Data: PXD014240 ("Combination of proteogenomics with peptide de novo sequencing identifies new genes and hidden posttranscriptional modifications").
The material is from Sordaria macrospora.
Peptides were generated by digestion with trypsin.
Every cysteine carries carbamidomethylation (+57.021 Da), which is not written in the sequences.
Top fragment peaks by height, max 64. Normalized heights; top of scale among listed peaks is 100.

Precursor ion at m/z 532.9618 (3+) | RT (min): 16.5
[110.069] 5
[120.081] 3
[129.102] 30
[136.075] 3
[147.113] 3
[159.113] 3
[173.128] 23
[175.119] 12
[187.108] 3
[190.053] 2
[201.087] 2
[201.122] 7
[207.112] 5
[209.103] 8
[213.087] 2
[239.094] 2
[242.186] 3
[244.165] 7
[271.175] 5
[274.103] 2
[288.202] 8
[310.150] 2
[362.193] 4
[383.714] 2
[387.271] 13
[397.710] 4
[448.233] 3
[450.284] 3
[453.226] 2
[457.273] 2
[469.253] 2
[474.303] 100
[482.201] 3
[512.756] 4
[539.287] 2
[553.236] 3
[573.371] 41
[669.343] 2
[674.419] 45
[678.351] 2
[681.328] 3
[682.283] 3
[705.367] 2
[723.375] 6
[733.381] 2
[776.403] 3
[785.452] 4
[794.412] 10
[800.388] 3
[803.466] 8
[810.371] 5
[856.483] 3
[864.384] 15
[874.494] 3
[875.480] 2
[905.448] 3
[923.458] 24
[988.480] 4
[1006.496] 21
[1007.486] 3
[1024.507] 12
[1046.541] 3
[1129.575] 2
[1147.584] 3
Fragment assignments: y4 at 474.303; y6 at 674.419; y5 at 573.371; b9 at 923.458; int(TV-CO) at 173.128; b10-H2O at 1006.496; y3 at 387.271; y1 at 175.119; b10 at 1024.507; b8 at 794.412; int(AH) at 209.103; y2 at 288.202; y7 at 803.466; int(TV) at 201.122; b7 at 723.375; H immonium at 110.069; y2-NH3 at 271.175; b8^2+ at 397.710; y7-H2O at 785.452; b10^2+ at 512.756; b7^2+ at 362.193; y11 at 1147.584; y10 at 1046.541; int(VS) at 187.108; b4 at 450.284; y8 at 874.494; b8-H2O at 776.403; int(VS-CO) at 159.113; b10-NH3 at 1007.486; b2 at 242.186; b9-H2O at 905.448; y8-H2O at 856.483; y11-H2O at 1129.575; b7-H2O at 705.367; int(AHT) at 310.150; int(AE) at 201.087; y13^2+ at 678.351; y13-H2O^2+ at 669.343; int(TGD) at 274.103; y4-NH3 at 457.273; b9-H2O^2+ at 453.226
What it could be: {"LKAHTGDAETVSVIR": 0.95}
Modified residues: none | Precursor error: +0.3 ppm | Observed mass: 1595.864 Da